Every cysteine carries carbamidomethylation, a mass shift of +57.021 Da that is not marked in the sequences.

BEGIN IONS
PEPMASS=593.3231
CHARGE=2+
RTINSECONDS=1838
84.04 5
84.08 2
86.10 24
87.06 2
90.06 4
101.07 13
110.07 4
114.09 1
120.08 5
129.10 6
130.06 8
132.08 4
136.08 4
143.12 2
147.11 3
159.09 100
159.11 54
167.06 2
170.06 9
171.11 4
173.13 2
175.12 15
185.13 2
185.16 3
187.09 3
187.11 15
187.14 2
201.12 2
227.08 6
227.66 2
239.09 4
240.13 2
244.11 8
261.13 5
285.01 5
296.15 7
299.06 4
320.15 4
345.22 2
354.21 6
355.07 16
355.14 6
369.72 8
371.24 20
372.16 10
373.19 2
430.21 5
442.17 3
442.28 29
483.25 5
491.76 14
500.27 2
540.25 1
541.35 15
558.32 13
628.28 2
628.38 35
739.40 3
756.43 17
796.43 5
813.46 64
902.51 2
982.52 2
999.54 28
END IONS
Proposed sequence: SVWGQSVAPVR (very high, 99%)
Calculated mass: 1184.6302 Da | Intensity explained: 73% | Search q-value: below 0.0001 | From protein: Lipoprotein (MXAN_6381, Q1CYL8) | Residues: 360-370 | Measured neutral mass: 1184.632 Da | Residues the ladder does not order: S1-V2, P9-V10
Ion assignments:
- imm Q-NH3, 84.04
- imm Q, 101.07
- VA-CO internal, 143.12
- imm W, 159.09
- a(2), 159.11
- VA internal, 171.11
- y(1), 175.12
- b(2), 187.11
- WG internal, 244.11
- y(3)-NH3, 354.21
- y(7)-H2O^2, 369.72
- y(3), 371.24
- WGQ internal, 372.16
- b(3), 373.19
- b(4), 430.21
- y(4), 442.28
- y(9)-NH3^2, 491.76
- y(9)^2, 500.27
- y(5), 541.35
- y(6), 628.38
- y(7)-NH3, 739.40
- y(7), 756.43
- y(8)-NH3, 796.43
- y(8), 813.46
- y(9)-NH3, 982.52
- y(9), 999.54

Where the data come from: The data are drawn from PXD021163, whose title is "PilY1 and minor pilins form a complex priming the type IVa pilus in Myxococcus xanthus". Sample organism: Myxococcus xanthus DK 1622. Sample details: strain: DK1622 derivative. enzyme=trypsin. Acquisition was done on Q Exactive.